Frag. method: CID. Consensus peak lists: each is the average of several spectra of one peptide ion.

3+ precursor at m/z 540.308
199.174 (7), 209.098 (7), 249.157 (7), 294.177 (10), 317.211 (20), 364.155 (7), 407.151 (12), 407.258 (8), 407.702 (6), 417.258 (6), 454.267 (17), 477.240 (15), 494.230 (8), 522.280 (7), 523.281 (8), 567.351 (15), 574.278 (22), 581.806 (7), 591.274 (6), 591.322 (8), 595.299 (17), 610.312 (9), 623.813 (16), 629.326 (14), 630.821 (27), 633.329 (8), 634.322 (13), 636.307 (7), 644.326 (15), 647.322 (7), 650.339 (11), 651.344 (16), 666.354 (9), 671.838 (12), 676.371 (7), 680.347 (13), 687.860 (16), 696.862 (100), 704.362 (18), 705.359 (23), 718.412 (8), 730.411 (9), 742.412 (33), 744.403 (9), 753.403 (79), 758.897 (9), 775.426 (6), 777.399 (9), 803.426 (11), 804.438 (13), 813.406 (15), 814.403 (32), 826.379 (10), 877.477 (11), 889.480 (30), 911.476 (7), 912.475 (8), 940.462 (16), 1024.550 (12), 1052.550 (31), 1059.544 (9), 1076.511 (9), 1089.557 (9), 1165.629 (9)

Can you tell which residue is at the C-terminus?
Lysine, i.e. K.

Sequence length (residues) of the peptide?
13 residues in total.

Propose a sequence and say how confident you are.
* LLFRPDFYLHAVK	0.99

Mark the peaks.
- a2, 199.17
- internal-HA, 209.10
- y3, 317.21
- internal-LFR, 417.26
- y4, 454.27
- y5, 567.35
- y11-H2O²⁺, 687.86
- y11²⁺, 696.86
- y6, 730.41
- b6, 742.41
- y12-H2O²⁺, 744.40
- y12²⁺, 753.40
- y7, 877.48
- b7, 889.48
- a8, 1024.55
- b8, 1052.55
- y9, 1089.56
- b9, 1165.63

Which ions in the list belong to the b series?
b6, b7, b8 and b9.

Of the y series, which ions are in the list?
y3, y4, y5, y6, y7, y9, y11 and y12.

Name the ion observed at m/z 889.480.
It is b7 at m/z 889.480: the first 7 residues (LLFRPDF), charge 1+.